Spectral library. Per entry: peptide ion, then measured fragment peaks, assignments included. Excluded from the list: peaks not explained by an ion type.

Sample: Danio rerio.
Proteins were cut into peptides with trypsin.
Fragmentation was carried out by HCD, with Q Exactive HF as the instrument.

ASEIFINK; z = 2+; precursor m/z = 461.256
147.113 / 44 <y1>
159.077 / 32 <b2>
261.156 / 100 <y2>
270.109 / 35 <b3-18>
374.239 / 52 <y3>
521.310 / 48 <y4>
634.397 / 32 <y5>
Confidence: high, 99%